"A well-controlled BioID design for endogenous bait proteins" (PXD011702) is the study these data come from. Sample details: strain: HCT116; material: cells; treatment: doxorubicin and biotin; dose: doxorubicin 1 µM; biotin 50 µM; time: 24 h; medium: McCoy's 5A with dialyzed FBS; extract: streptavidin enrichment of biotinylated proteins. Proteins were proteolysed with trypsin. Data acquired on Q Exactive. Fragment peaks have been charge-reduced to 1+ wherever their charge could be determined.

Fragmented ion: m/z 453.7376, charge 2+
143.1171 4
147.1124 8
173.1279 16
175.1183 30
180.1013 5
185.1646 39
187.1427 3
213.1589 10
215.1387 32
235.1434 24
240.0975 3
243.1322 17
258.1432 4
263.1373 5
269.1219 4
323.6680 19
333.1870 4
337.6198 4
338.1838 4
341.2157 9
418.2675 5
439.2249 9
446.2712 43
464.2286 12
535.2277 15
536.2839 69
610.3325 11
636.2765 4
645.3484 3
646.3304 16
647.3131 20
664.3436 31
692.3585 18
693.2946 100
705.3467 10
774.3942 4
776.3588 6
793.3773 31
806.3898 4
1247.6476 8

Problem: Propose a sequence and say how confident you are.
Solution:
#1 LEQPTYR: 99%

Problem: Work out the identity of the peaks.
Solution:
175.1183	y1
338.1838	y2
439.2249	y3
536.2839	y4
664.3436	y5
793.3773	y6
243.1322	b2
646.3304	y5-H2O
647.3131	y5-NH3
323.6680	y5-H2O^2
776.3588	y6-NH3
215.1387	a2

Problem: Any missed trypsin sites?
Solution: Zero.